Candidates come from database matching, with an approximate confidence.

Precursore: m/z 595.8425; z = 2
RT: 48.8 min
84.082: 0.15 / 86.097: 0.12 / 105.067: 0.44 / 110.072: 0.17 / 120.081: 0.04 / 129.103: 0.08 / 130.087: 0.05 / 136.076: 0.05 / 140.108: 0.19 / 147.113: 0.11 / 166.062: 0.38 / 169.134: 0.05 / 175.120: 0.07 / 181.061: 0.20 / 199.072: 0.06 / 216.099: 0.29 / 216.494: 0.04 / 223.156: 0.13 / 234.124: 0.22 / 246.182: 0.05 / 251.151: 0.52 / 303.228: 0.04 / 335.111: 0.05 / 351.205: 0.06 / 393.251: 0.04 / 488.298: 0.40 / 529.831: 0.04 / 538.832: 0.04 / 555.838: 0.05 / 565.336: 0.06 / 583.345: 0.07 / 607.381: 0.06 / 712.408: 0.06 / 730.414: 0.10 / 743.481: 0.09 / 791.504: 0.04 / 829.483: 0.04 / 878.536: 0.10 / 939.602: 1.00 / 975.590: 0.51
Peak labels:
y1	147.113
y2	246.182
y3	393.251
y5	607.381
y6	791.504
y7	878.536
y8	975.590
y8++	488.298
b2	216.099
y1-H2O	129.103
y1-NH3	130.087
b2-NH3	199.072
PSK[Propionyl]TL internal	583.345
PSK[Propionyl]TLF internal	730.414
Imm-K-NH3	84.082
Imm-L/I	86.097
Imm-F	120.081
Assignment: SQPSK[Propionyl]TLFVK
Chance of being right: 90%
Mods: propionylation on K5
Chemical formula: C55H91N13O16
Mass error: -0.2 ppm
Share of listed intensity explained: 36%
Bonds covered: 7 of 9
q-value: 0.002
Organism: Homo sapiens
Precursor neutral mass: 1189.670 Da
Residues whose order the peaks leave open: S1-Q2, T6-L7

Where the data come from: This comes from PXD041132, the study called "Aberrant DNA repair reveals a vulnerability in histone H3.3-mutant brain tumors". Taxon: Homo sapiens. Peptides were generated by digestion with trypsin. Fragmentation by HCD; spectra measured on Q Exactive HF.